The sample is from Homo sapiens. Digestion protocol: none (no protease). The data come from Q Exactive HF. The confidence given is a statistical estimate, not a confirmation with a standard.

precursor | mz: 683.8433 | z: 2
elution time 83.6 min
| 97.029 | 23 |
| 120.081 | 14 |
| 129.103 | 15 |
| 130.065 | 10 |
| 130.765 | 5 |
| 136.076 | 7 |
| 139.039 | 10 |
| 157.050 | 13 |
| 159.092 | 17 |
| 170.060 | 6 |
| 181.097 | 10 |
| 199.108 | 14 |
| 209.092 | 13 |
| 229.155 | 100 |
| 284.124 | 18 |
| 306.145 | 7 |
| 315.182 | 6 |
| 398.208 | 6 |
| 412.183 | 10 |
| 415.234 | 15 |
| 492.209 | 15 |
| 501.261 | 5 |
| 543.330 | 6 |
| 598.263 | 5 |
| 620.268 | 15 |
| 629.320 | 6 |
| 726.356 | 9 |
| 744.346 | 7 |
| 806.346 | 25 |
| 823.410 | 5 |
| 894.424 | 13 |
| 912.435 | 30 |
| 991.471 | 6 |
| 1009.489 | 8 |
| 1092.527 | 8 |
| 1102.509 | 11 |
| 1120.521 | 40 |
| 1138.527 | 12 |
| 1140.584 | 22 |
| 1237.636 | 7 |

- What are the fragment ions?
  159.092 Imm-W | 199.108 a2 | 209.092 b2-H2O | 229.155 y2 | 284.124 int. PAD | 306.145 b3-H2O | 315.182 int. WK | 412.183 int. PADQ | 415.234 y3 | 492.209 b5-H2O | 501.261 int. WKW | 543.330 y4 | 598.263 int. PADQW | 620.268 b6-H2O | 629.320 int. QWKW | 726.356 int. PADQWK | 806.346 b7-H2O | 1120.521 b9-H2O | 1138.527 b9 | 1140.584 y9 | 1237.636 y10

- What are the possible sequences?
  EPPADQWKWPI
Confidence: 0.99